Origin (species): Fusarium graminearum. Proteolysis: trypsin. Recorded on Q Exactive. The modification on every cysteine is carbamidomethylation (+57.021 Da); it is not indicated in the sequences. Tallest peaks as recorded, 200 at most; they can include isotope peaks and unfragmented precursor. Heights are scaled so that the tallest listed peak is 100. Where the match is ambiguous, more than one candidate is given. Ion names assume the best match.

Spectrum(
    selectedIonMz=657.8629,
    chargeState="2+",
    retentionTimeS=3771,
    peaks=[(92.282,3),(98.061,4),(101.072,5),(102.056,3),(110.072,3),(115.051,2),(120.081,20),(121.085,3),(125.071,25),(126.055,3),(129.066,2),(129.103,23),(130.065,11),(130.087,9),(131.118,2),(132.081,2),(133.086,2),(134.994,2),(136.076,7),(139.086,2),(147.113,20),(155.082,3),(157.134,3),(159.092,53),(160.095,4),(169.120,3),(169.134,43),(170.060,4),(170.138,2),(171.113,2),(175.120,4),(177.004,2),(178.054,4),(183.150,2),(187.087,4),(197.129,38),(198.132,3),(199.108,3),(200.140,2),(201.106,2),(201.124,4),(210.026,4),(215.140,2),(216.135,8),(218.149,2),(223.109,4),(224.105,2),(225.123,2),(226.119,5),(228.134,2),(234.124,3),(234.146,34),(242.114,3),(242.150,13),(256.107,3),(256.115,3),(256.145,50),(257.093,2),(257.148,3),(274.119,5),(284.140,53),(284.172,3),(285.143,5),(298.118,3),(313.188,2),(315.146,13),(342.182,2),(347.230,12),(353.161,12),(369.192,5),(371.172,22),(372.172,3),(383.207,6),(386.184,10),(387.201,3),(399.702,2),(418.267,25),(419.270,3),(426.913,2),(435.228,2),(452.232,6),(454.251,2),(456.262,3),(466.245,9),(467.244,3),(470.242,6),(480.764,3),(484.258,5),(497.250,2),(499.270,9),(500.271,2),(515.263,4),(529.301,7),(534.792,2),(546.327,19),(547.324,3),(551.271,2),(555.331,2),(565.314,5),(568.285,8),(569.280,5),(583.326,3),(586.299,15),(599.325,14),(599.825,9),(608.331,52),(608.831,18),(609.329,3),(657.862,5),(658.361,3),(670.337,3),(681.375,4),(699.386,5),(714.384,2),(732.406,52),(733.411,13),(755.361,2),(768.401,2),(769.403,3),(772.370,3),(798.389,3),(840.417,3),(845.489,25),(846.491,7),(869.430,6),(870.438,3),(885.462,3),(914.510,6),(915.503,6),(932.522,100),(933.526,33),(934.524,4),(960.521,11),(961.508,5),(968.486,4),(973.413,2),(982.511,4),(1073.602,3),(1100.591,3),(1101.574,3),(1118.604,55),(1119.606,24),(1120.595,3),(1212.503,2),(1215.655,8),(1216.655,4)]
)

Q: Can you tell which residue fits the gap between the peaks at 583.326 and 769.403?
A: A residue mass of 186.079, that of tryptophan (W), matches the observed gap of 186.077.

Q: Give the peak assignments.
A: 147.113 [y1], 234.146 [y2], 347.230 [y3], 418.267 [y4], 546.327 [y5], 732.406 [y6], 845.489 [y7], 932.522 [y8], 1118.604 [y9], 1215.655 [y10], 608.331 [y10²⁺], 197.129 [b2], 383.207 [b3], 470.242 [b4], 583.326 [b5], 769.403 [b6], 129.103 [y1-H2O], 130.087 [y1-NH3], 216.135 [y2-H2O], 529.301 [y5-NH3], 914.510 [y8-H2O], 1100.591 [y9-H2O], 1101.574 [y9-NH3], 599.325 [y10-H2O²⁺], 452.232 [b4-H2O], 565.314 [b5-H2O], 169.134 [a2], 555.331 [a5], 657.862 [prec²⁺], 201.124 [internal-SI], 256.107 [internal-WS-H2O], 256.145 [internal-PW-CO], 274.119 [internal-WS], 284.140 [internal-PW], 313.188 [internal-QAL], 315.146 [internal-WQ], 353.161 [internal-PWS-H2O], 369.192 [internal-WSI-H2O], 371.172 [internal-PWS], 386.184 [internal-WQA], 387.201 [internal-WSI], 484.258 [internal-PWSI], 499.270 [internal-IWQA], 515.263 [internal-SIWQ], 670.337 [internal-PWSIW], 101.072 [immonium Q], 159.092 [immonium W], 160.095 [immonium W+i], 170.138 [a2+i], 198.132 [b2+i], 257.148 [internal-PW-CO+i], 285.143 [internal-PW+i], 372.172 [internal-PWS+i], 419.270 [y4+i], 500.271 [internal-IWQA+i], 599.825 [y10-H2O²⁺+i], 608.831 [y10²⁺+i], 609.329 [y10²⁺+2i], 658.361 [prec²⁺+i], 733.411 [y6+i], 846.491 [y7+i], 933.526 [y8+i], 934.524 [y8+2i], 1119.606 [y9+i], 1216.655 [y10+i]

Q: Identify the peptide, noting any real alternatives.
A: VPWSIWQALSK - very strong

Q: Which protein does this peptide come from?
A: Chromosome 1, complete genome (FG02725.1, I1S5R5, Gibberella zeae), residues 347 to 357.

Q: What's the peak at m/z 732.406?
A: At m/z 732.406: y6, corresponding to the last 6 residues (WQALSK), charge 1+.

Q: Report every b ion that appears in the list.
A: b2, b3, b4, b5 and b6.

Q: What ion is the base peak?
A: That's y8 at m/z 932.522, in other words the last 8 residues (SIWQALSK), charge 1+.